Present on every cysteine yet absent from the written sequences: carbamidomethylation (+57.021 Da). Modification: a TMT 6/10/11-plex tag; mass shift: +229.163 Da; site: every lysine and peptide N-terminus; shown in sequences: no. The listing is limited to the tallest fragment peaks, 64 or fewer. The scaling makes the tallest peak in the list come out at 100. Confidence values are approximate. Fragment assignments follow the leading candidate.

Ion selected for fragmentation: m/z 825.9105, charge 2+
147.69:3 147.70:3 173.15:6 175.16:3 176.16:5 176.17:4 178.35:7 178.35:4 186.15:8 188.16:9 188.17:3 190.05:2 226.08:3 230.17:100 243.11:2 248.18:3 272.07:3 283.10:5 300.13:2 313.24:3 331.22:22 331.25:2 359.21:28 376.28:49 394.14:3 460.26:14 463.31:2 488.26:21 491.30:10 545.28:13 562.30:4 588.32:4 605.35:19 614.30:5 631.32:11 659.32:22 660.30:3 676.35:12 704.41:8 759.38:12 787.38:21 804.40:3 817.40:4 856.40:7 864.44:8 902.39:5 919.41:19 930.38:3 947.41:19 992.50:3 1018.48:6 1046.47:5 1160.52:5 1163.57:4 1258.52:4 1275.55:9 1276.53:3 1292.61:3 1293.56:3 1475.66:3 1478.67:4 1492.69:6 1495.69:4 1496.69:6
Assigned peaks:
tag ion 230.17
internal NQ 243.11
internal GNQ 300.13
a1 331.22
b1 359.21
y1 376.28
a2 460.26
b2 488.26
y2 491.30
b3 545.28
y3-NH3 588.32
y3 605.35
a4 631.32
b4 659.32
y4 704.41
a5 759.38
b5 787.38
p-NH3++ 817.40
y5 864.44
a6 919.41
b6-NH3 930.38
b6 947.41
y6 992.50
a7 1018.48
b7 1046.47
b8 1160.52
y8 1163.57
b9-NH3 1258.52
b9 1275.55
y9 1292.61
Candidate sequences:
1) EEGNQCVNDK | 0.99
Molecular formula: C61[13C]8H113N17[15N]2O25S
Theoretical neutral mass: 1649.8085 Da
Share of listed intensity explained: 76%
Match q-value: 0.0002
Protein's organism: Homo sapiens

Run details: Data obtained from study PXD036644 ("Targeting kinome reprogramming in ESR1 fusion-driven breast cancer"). The study covers Homo sapiens and Mus musculus. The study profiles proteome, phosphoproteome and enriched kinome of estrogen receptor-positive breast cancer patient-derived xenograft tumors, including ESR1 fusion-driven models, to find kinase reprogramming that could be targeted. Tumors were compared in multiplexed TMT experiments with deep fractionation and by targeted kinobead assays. Experimental condition: material: patient-derived xenograft tumor; clinical group: ER-positive breast cancer; fraction: 05. Enzymatic digestion was performed using trypsin. The peptide ions were fragmented by HCD; the mass spectrometer was LTQ Orbitrap.